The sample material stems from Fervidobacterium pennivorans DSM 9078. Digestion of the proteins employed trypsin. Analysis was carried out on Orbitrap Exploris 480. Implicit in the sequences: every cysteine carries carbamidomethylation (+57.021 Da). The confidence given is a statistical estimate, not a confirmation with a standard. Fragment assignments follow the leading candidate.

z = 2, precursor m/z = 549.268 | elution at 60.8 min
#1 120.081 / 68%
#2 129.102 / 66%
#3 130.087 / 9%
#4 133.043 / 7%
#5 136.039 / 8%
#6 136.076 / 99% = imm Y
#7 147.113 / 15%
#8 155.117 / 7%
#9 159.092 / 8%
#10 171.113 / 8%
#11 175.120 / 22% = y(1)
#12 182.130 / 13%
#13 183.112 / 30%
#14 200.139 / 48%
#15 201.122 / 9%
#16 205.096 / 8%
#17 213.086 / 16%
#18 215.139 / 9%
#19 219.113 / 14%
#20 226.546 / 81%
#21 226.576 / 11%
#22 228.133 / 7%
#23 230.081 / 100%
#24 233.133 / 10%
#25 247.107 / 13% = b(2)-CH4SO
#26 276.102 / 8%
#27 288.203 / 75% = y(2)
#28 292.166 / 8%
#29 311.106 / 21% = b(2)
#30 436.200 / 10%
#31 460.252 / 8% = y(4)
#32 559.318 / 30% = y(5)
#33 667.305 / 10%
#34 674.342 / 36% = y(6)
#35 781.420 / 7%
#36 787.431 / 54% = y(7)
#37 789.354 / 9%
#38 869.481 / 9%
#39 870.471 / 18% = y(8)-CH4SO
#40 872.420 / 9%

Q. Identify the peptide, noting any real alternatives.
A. YM[Oxidation]IDVGDLR, probability 0.99